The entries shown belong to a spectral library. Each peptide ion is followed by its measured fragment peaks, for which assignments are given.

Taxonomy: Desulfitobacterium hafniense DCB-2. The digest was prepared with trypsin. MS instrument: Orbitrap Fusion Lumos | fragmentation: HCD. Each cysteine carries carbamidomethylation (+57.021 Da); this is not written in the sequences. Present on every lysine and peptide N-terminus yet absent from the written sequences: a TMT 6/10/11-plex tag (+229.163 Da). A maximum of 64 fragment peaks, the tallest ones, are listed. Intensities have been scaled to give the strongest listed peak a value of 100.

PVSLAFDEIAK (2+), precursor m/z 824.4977
120.082 6 Imm-F
136.077 5
169.135 4
173.151 8
175.120 5
175.158 3
176.161 8
178.252 40
186.154 7
188.161 7
197.130 4
201.124 3 int(SL)
230.172 100 intact tag
261.126 3
263.105 5 int(FD)
326.241 4
327.226 3 b1+
334.143 4 int(AFD)
344.216 4
376.279 29 y1+
392.148 3 int(FDE)
398.300 30 a2+
426.295 29 b2+
447.317 37 y2+
473.332 5
485.334 7 a3+
495.318 6 b3-H2O+
509.941 3
513.329 43 b3+
560.402 14 y3+
598.419 12 a4+
608.403 7 b4-H2O+
626.413 31 b4+
669.456 3 a5+
671.435 6 y4-H2O+
689.446 27 y4+
697.451 28 b5+
742.414 5
758.469 4
760.477 5
793.418 3
804.474 17 y5+
815.494 5 precursor-H2O++
816.526 4 a6+
844.521 10 b6+
856.501 3
861.477 3
951.544 20 y6+
959.548 44 b7+
972.581 3
1022.582 25 y7+
1060.597 9 a8+
1088.593 45 b8+
1135.666 11 y8+
1173.681 4 a9+
1201.678 19 b9+
1202.661 3
1222.700 19 y9+
1272.716 10 b10+
1288.601 3
1321.762 5 y10+
1418.823 12
1489.862 25
1492.870 15
Certainty: 99%

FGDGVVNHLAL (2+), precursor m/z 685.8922
101.451 2
106.513 2
107.729 2
110.072 100 Imm-H
110.077 2
115.340 2
116.072 2
120.082 2 Imm-F
121.312 2
132.301 2
135.085 2
144.248 2
155.145 3
157.135 3
158.399 2
159.150 2
162.800 2
178.249 13
178.256 13
185.130 3 y2-H2O+
207.089 4
214.120 7 int(VN)
217.921 3
223.157 3 int(HL-CO)
224.116 6 int(NH-CO)
230.172 21 intact tag
235.084 4
235.949 3
248.183 5
251.152 7 int(HL)
252.111 7 int(NH)
338.228 3
343.259 3
349.246 5 a1+
361.231 3
377.100 3
377.242 8 b1+
447.170 3
474.305 3
506.272 8
506.788 9
514.284 4
514.786 5
518.304 3
520.269 5
528.281 6 b8++
528.783 11
549.292 21 b3+
571.327 3
606.314 22 b4+
677.388 13 a5+
705.384 40 b5+
706.386 43
777.457 5
804.453 23 b6+
805.455 31
822.479 3
874.478 4
890.501 11 a7+
918.496 50 b7+
919.499 91
919.571 4
1055.348 3
1224.755 3
Certainty: 98%

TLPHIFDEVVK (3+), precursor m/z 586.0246
110.072 27 Imm-H
120.082 10 Imm-F
136.077 4
173.151 2
175.121 4
176.161 2
178.253 28
201.125 2 int(EV-CO)
207.126 3 int(PH-CO)
229.121 2 int(EV)
230.172 24 intact tag
230.180 2
233.167 3
235.121 5 int(PH)
245.079 3 int(DE)
263.105 4 int(FD)
271.184 5
317.719 7
325.716 23
331.221 10 b1+
339.714 55 b4++
375.218 4
376.190 3 int(IFD)
376.279 33 y1+
382.259 3
392.149 4 int(FDE)
396.256 7 b5++
400.280 3
416.311 5 a2+
426.296 4 b2-H2O+
444.306 100 b2+
456.343 3
469.791 2 b6++
473.333 2
475.348 34 y2+
497.333 4
497.367 2
501.329 3
523.349 2 b3-H2O+
527.305 11 b7++
527.380 2
541.359 19 b3+
557.331 2
574.417 17 y3+
591.827 2 b8++
592.326 4
628.367 8
650.423 13 a4+
675.357 2
678.419 25 b4+
684.359 3
685.451 5 y4-H2O+
703.460 13 y4+
741.453 3
746.396 3
749.363 3
781.331 2
791.502 3 b5+
813.489 2
817.430 2
818.487 19 y5+
822.436 4
965.556 22 y6+
1078.639 3 y7+
Certainty: 99%

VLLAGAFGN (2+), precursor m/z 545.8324
120.082 73 Imm-F
120.087 1
132.082 1
133.062 34 y1+
133.087 8
136.077 2
137.061 1
145.062 2
159.093 5
172.073 1 y2-H2O+
173.057 37 y2-NH3+
173.063 2
177.104 4 int(FG-CO)
177.114 2
178.254 8
190.077 1
190.084 18 y2+
191.120 3 int(AF-CO)
205.099 6 int(FG)
219.115 1 int(AF)
224.972 1
230.172 19 intact tag
230.180 1
242.529 1
245.580 1
301.246 14 a1+
313.729 3
320.127 2 y3-NH3+
324.848 1
326.369 1
328.257 2
329.242 34 b1+
337.153 3 y3+
342.239 1
351.136 2
376.279 2
386.264 1
414.332 4 a2+
417.676 1
441.343 1
442.327 47 b2+
499.349 2
527.417 7 a3+
555.412 49 b3+
598.454 3 a4+
626.449 34 b4+
653.421 3
655.476 2 a5+
683.471 100 b5+
696.468 2
724.461 2
726.513 23 a6+
754.508 55 b6+
815.189 1
873.581 3 a7+
901.577 6 b7+
915.364 1
958.595 2 b8+
972.421 1
1031.289 1
Certainty: 99%